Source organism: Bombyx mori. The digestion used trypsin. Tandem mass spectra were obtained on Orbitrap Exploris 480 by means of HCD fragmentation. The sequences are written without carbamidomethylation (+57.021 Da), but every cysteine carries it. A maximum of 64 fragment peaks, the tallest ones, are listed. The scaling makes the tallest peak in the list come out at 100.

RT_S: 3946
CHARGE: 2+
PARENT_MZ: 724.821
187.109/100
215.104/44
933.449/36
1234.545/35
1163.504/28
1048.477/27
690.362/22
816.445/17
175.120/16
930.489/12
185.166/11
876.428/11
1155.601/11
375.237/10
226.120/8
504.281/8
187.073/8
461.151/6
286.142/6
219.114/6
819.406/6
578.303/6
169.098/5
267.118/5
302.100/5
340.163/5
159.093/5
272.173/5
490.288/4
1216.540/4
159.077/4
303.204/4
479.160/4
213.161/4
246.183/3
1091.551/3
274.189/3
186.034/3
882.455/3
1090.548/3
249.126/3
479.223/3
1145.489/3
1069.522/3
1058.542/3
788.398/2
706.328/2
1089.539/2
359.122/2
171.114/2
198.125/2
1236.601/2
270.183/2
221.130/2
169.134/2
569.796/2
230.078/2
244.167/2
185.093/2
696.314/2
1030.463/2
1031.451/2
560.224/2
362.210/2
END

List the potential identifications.
  DVADDGGEWETVR (0.99)

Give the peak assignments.
187.11 is a2, 215.10 is b2, 933.45 is y8, 1234.55 is y11, 1163.50 is y10, 1048.48 is y9, 690.36 is y5, 175.12 is y1, 876.43 is y7, 375.24 is y3, 504.28 is y4, 187.07 is int AD, 286.14 is b3, 819.41 is y6, 302.10 is int ADD, 159.09 is W immonium, 1216.54 is y11-18, 159.08 is int AD-28, 274.19 is y2, 1145.49 is y10-18, 359.12 is int ADDG, 171.11 is int VA, 230.08 is int DGG, 1030.46 is y9-18, 1031.45 is y9-17

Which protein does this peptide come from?
Eukaryotic translation initiation factor 3 subunit C (eIF3-S8, Q0ZB76), residues 269 to 281; it is shared, with other genes numbering 1.

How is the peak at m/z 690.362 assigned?
mz=690.362; ion=y5; description=the last 5 residues (WETVR), charge 1+

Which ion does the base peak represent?
m/z 187.109 is due to a2, that is, the first 2 residues (DV), charge 1+, minus CO.

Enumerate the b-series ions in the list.
b2 and b3.